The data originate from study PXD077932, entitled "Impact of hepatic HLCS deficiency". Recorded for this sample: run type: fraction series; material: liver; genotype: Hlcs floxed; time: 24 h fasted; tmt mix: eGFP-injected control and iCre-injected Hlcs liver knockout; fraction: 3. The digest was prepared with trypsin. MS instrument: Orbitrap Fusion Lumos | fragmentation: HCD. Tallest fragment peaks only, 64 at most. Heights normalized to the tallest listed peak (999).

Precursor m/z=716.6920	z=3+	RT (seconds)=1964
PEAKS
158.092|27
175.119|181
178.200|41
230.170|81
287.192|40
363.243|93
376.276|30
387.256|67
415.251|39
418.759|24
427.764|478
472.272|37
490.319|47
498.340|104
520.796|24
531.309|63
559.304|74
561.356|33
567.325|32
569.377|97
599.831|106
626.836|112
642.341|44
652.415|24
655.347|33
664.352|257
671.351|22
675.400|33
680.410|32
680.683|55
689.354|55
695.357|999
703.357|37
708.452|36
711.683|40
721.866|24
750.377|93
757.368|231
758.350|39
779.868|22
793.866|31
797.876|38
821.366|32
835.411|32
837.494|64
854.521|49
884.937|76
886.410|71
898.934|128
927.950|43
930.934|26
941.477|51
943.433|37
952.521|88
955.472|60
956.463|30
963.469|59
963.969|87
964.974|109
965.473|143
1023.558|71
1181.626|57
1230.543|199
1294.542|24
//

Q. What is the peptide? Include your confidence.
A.
* [TMT6plex]-GQGSM[Oxidation]DEGTADERAPLIR (prob. 0.99)

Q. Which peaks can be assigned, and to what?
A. y1-NH3 158.092; y1 175.119; intact tag 230.170; b1 287.192; y6 2+ 363.243; a2 387.256; b2 415.251; y7-H2O 2+ 418.759; y7 2+ 427.764; b3 472.272; y4 498.340; y9 2+ 520.796; a4 531.309; b4 559.304; y5 569.377; y11 2+ 599.831; b5-CH4SO 642.341; y12-H2O 2+ 655.347; y12 2+ 664.352; p-CH4SO 3+ 695.357; y6-NH3 708.452; y13 2+ 721.866; b6-CH4SO 757.368; b6 821.366; y7-NH3 837.494; y7 854.521; b7-CH4SO 886.410; b16 2+ 930.934; b8-CH4SO 943.433; y8-NH3 952.521; y9-NH3 1023.558; y11-NH3 1181.626; b11-CH4SO 1230.543; b11 1294.542

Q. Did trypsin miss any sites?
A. The chain stayed uncut after R13, which makes 1.

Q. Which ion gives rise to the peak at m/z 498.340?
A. For m/z 498.340, the assignment is y4: the last 4 residues (PLIR), charge 1+.

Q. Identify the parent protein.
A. Lysosome membrane protein 2 (Scarb2, O35114), residues 460 to 477.

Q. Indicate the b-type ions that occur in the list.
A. b1, b2, b3, b4, b6, b11 and b16.